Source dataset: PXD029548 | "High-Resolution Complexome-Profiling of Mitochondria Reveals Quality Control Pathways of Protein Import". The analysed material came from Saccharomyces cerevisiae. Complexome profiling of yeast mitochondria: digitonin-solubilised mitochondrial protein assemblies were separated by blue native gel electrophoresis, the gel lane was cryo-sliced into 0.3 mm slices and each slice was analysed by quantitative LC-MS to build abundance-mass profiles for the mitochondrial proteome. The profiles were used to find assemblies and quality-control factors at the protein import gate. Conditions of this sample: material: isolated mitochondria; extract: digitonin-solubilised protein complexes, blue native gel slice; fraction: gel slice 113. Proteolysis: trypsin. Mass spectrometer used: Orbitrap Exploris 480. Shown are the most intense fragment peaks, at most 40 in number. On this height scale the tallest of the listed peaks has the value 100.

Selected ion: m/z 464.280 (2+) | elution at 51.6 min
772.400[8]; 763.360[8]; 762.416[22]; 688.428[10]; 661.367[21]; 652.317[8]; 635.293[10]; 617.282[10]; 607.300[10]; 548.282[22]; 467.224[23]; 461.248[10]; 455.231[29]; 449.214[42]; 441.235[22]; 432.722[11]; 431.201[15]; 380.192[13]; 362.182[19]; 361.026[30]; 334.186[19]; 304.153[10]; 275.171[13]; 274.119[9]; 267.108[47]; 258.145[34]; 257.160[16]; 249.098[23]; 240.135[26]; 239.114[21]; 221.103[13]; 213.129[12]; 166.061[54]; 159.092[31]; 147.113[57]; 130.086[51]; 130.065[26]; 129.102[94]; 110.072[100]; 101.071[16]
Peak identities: y1 = 147.11 | y6 = 688.43 | b2 = 240.14 | y1-H2O = 129.10 | y1-NH3 = 130.09 | immonium Q = 101.07
Suggested sequence: [-17.0265]-QKTDLLVK, probability 90%
Elemental formula: C42H74N10O13
Explained intensity: 25%
Bond coverage: 2 of 7
Species: Saccharomyces cerevisiae
Order not shown by the fragments: Q1-K2, T3-V7